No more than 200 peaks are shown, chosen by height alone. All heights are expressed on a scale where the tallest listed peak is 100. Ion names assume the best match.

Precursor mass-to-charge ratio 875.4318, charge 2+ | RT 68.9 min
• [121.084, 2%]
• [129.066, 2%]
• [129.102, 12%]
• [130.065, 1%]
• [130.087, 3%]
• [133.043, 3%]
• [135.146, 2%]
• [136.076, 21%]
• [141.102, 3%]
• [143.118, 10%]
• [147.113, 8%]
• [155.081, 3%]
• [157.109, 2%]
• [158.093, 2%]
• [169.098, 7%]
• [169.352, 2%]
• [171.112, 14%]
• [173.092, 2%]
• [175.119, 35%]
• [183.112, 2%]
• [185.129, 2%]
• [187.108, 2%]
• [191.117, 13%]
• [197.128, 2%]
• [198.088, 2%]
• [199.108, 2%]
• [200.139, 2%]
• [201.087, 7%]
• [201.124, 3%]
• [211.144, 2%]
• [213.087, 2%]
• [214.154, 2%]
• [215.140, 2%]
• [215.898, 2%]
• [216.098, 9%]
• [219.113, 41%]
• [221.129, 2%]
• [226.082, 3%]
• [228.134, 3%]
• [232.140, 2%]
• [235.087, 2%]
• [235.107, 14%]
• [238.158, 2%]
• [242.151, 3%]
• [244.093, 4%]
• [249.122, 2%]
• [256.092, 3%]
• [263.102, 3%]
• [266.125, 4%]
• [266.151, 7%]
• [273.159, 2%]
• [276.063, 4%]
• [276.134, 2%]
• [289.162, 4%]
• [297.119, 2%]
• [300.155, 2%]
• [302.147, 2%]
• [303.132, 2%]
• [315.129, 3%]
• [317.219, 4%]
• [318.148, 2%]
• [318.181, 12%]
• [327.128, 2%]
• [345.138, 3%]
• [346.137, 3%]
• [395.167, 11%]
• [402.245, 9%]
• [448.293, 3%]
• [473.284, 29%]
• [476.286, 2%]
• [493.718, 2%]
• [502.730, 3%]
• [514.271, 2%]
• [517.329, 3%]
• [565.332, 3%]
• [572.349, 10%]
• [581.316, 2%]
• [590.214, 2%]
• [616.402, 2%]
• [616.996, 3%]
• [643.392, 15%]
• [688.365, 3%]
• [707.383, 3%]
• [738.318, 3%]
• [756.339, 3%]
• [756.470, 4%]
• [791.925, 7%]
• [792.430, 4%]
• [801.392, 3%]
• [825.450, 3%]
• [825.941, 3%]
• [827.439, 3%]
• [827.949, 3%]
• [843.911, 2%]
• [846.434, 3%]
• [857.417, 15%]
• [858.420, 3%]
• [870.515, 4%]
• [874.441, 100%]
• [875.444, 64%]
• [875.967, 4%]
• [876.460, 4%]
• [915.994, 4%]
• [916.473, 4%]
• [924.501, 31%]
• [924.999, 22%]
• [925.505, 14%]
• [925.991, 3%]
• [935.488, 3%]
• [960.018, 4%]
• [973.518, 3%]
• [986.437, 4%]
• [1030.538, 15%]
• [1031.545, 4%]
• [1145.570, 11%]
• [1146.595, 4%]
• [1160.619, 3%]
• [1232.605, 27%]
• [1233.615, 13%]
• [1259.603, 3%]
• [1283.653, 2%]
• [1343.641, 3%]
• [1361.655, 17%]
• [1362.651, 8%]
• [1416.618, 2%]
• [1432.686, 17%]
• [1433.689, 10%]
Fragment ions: 175.119 y1 +R | 289.162 y2 +N | 402.245 y3 +L | 473.284 y4 +A | 572.349 y5 +V | 643.392 y6 +A | 756.470 y7 +L | 870.515 y8 +N | 1030.538 y9 +C[Carbamidomethyl] | 1145.570 y10 +D | 1232.605 y11 +S | 1361.655 y12 +E | 1432.686 y13 +A | 219.113 b2 +FA | 318.181 b3 +V | 157.109 y1-H2O | 158.093 y1-NH3 | 1343.641 y12-H2O | 191.117 a2 | 143.118 internal AV-CO | 171.112 internal AV | 173.092 internal AE-CO | 185.129 internal LA | 200.139 internal NL-CO | 201.087 internal AE | 228.134 internal NL | 242.151 internal AVA | 276.063 internal DC[Carbamidomethyl] | 300.155 internal VAE | 133.043 imm. C(cam) | 1031.545 y9 isotope | 1233.615 y11 isotope | 1362.651 y12 isotope | 1433.689 y13 isotope
Ranking: {"FAVAESDC[Carbamidomethyl]NLAVALNR": 0.99}
Modifications: carbamidomethylation on C8; Calculated mass: 1748.8516 Da; Precursor error: -1.4 ppm; Share of listed intensity explained: 39%; Backbone bonds with an ion: 14 of 15; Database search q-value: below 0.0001; Protein match: RNA polymerase II-associated protein 3 (RPAP3, Q9H6T3); Location: 183-198; Observed mass: 1748.849 Da; Residues the ladder does not order: F1-A2

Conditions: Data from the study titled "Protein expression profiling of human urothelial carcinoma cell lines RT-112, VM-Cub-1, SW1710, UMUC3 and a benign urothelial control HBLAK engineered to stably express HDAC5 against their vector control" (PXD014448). The sample derives from Homo sapiens. The proteins were cleaved with trypsin. MS2 spectra: HCD, acquired on Q Exactive.